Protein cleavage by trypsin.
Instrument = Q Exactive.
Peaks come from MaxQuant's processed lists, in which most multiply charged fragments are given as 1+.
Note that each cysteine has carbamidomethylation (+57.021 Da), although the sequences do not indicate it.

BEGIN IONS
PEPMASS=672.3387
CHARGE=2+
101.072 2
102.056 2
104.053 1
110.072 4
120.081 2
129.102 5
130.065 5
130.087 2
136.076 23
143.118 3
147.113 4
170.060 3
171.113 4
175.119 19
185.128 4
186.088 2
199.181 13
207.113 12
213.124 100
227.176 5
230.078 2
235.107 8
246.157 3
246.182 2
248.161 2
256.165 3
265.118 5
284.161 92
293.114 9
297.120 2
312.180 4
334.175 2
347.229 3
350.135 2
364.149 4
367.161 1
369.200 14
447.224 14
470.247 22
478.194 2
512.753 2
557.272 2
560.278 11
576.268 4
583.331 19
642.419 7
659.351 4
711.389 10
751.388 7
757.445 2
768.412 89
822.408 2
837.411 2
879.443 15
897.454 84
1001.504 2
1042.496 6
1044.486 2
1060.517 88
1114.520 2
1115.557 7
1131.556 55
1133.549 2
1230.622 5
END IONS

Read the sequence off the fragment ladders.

The neutral mass is 1342.663 Da for the 2+ precursor at m/z 672.3387.

The y series is read from the C-terminus and starts from water plus a proton (19.018):
y1 175.119: +156.101 = R
y2 312.180: +137.061 = H
y3 369.200: +57.020 = G
y4 470.247: +101.047 = T
y5 583.331: +113.084 = L/I
y6 711.389: +128.058 = Q
y7 768.412: +57.023 = G
y8 897.454: +129.042 = E
y9 1060.517: +163.063 = Y
y10 1131.556: +71.039 = A
y11 1230.622: +99.066 = V
Beyond the last y ion, up to the whole peptide (MH+): 113.05 = A with the terminal +42.01

Starting from a proton (1.007), the b series reads from the N-terminus:
b 213.124: +212.117 = an unassigned stretch
b 284.161: +71.037 = A
b 447.224: +163.063 = Y
b 576.268: +129.044 = E

Result: [+42.0106]-AVAYEGQLTGHR, 1342.663 Da (calculated). The steps do not tell L from I, so the letters chosen there are not shown by the ladders.

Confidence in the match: 99%
Marked peaks:
175.12 y1
312.18 y2
369.20 y3
470.25 y4
583.33 y5
711.39 y6
768.41 y7
897.45 y8
1060.52 y9
1131.56 y10
1230.62 y11
213.12 b2
284.16 b3
447.22 b4
576.27 b5
751.39 y7-NH3
879.44 y8-H2O
1114.52 y10-NH3
557.27 y10-H2O^2+
185.13 a2
256.17 a3
143.12 VA-CO internal
171.11 VA internal
186.09 GQ internal
207.11 AY-CO internal
235.11 AY internal
265.12 YE-CO internal
293.11 YE internal
334.18 VAY internal
350.14 YEG internal
364.15 AYE internal
478.19 YEGQ internal
101.07 Imm-Q
102.06 Imm-E
110.07 Imm-H
136.08 Imm-Y